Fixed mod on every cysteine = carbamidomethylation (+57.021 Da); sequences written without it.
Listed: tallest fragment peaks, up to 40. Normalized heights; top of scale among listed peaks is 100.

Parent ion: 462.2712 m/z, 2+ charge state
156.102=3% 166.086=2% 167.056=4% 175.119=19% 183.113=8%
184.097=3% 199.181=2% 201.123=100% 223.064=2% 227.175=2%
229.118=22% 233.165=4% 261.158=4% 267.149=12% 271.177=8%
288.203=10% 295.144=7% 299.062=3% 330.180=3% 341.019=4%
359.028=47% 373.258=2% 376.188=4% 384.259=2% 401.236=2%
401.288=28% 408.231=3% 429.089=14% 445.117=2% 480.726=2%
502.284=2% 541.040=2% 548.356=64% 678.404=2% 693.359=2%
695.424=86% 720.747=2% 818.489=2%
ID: DLFFIIR
Assignment confidence: 99%
Modifications: none
Formula: C46H70N10O10
Calculated mass: 922.5276 Da
Precursor mass error: +0.2 ppm
Intensity explained: 77%
Cleavages seen: 5 of 6
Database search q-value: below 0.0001
Protein: Cell shape-determining protein MreC (aq_847, O67014)
Residues: 128-134
Organism: Aquifex aeolicus
Observed mass: 922.528 Da
Residues whose order the peaks leave open: D1-L2
Assigned peaks:
y1: 175.119
internal II-CO: 199.181
a2: 201.123
internal II: 227.175
b2: 229.118
internal LF-CO: 233.165
internal LF: 261.158
internal FF-CO: 267.149
y2-NH3: 271.177
y2: 288.203
internal FF: 295.144
b3: 376.188
y3-NH3: 384.259
y3: 401.288
internal LFF: 408.231
y4: 548.356
y5-NH3: 678.404
y5: 695.424

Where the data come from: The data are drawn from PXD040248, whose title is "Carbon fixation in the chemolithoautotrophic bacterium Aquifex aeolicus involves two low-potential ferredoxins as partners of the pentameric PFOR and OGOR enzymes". Species: Aquifex aeolicus. Experimental condition: strain: VF5; material: cells; medium: SME mineral medium with thiosulfate under H2/CO2; time: late exponential phase; extract: total protein extract (5% SDS), S-Trap digestion. Protein cleavage by trypsin. Which instrument and fragmentation? Q Exactive and HCD.